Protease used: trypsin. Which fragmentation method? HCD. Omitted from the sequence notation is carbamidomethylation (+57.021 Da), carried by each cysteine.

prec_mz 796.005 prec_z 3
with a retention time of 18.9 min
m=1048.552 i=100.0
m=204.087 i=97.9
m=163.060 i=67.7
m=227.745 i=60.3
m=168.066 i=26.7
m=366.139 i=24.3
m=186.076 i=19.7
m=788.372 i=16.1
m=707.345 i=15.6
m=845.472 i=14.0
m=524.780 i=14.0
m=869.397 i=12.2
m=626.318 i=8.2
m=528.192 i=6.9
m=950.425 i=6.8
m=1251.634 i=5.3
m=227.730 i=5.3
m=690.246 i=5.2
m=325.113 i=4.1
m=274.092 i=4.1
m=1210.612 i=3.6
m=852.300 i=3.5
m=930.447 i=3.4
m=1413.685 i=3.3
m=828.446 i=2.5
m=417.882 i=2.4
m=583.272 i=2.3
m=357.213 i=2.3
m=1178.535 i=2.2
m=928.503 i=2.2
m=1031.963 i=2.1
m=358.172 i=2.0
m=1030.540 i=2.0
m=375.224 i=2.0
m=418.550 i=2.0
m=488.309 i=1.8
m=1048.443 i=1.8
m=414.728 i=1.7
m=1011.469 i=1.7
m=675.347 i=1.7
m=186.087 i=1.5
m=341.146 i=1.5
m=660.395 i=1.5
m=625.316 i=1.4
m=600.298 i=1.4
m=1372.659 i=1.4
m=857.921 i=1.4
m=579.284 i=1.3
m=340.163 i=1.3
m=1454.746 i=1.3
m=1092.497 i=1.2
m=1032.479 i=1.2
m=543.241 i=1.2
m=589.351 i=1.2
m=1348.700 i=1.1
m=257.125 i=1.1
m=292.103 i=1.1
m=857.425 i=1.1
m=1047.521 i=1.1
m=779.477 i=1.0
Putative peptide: ANATIEVK carrying about 1541 Da of N-glycan of unsettled composition
Assignment confidence: 90%
Precursor neutral mass: 2384.993 Da
Annotated peaks:
m=1048.552 i=100.0 Y1
m=204.087 i=97.9 HexNAc oxonium
m=163.060 i=67.7 unassigned
m=227.745 i=60.3 unassigned
m=168.066 i=26.7 HexNAc-2H2O oxonium
m=366.139 i=24.3 HexHexNAc oxonium
m=186.076 i=19.7 HexNAc-H2O oxonium
m=788.372 i=16.1 Y4++
m=707.345 i=15.6 Y3++
m=845.472 i=14.0 Y0
m=524.780 i=14.0 Y1++
m=869.397 i=12.2 Y5++
m=626.318 i=8.2 Y2++
m=528.192 i=6.9 Hex2HexNAc oxonium
m=950.425 i=6.8 unassigned
m=1251.634 i=5.3 Y2
m=227.730 i=5.3 unassigned
m=690.246 i=5.2 unassigned
m=325.113 i=4.1 unassigned
m=274.092 i=4.1 unassigned
m=1210.612 i=3.6 unassigned
m=852.300 i=3.5 unassigned
m=930.447 i=3.4 unassigned
m=1413.685 i=3.3 Y3
m=828.446 i=2.5 unassigned
m=417.882 i=2.4 Y2+++
m=583.272 i=2.3 b6-NH3
m=357.213 i=2.3 y3-H2O
m=1178.535 i=2.2 unassigned
m=928.503 i=2.2 unassigned
m=1031.963 i=2.1 unassigned
m=358.172 i=2.0 b4
m=1030.540 i=2.0 unassigned
m=375.224 i=2.0 y3
m=418.550 i=2.0 unassigned
m=488.309 i=1.8 y4
m=1048.443 i=1.8 unassigned
m=414.728 i=1.7 unassigned
m=1011.469 i=1.7 unassigned
m=675.347 i=1.7 unassigned
m=186.087 i=1.5 b2
m=341.146 i=1.5 b4-NH3
m=660.395 i=1.5 y6
m=625.316 i=1.4 unassigned
m=600.298 i=1.4 b6
m=1372.659 i=1.4 unassigned
m=857.921 i=1.4 unassigned
m=579.284 i=1.3 unassigned
m=340.163 i=1.3 b4-H2O
m=1454.746 i=1.3 unassigned
m=1092.497 i=1.2 unassigned
m=1032.479 i=1.2 unassigned
m=543.241 i=1.2 unassigned
m=589.351 i=1.2 y5
m=1348.700 i=1.1 unassigned
m=257.125 i=1.1 b3
m=292.103 i=1.1 unassigned
m=857.425 i=1.1 unassigned
m=1047.521 i=1.1 unassigned
m=779.477 i=1.0 unassigned